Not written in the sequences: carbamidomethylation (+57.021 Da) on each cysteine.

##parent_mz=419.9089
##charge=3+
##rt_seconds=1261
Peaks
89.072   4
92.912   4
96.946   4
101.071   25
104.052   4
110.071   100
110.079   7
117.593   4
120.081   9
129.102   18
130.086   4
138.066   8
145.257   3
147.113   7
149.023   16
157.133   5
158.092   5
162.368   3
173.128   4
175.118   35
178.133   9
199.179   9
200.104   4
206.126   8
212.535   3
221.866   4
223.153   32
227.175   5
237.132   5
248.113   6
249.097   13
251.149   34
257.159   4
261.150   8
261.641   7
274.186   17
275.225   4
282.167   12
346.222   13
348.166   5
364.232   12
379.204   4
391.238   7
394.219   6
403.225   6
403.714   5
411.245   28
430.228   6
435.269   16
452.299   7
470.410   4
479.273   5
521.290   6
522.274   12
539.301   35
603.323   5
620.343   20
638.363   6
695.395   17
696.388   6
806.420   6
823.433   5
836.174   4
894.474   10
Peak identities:
175.12 y1 +R
274.19 y2 +V
411.25 y3 +H
206.13 y3^2+
539.30 y4 +Q
638.36 y5 +V
695.40 y6 +G
251.15 b2 +HL
364.23 b3 +I
435.27 b4 +A
282.17 b5^2+ +Q
620.34 b6 +G
158.09 y1-NH3
257.16 y2-NH3
394.22 y3-NH3
521.29 y4-H2O
522.27 y4-NH3
261.64 y4-NH3^2+
806.42 y7-NH3
403.71 y7-NH3^2+
346.22 b3-H2O
603.32 b6-NH3
223.15 a2
199.18 int. LI-CO
200.10 int. AQ
227.18 int. LI
237.13 int. HV
101.07 imm(Q)
110.07 imm(H)
Proposed peptides:
1. HLIAQGVQHVR (0.99)
Modified residues: none
Formula: C55H92N20O14
Calculated mass: 1256.7102 Da
Precursor error: -4.2 ppm
Share of listed intensity explained: 69%
Bond coverage: 9 of 10
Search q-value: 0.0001
From protein: Glutamyl-tRNA reductase (hemA, A0A0K2GC53)
Position in protein: 201-211
Order taken from the database: H1-L2

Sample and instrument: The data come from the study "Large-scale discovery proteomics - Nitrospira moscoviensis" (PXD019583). In terms of species, the sample is from Nitrospira moscoviensis. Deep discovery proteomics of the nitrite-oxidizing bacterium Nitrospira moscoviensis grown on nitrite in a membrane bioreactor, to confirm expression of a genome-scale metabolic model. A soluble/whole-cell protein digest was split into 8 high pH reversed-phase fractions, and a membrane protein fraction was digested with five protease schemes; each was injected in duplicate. Protease for the digest: trypsin. Note that the instrument was Q Exactive.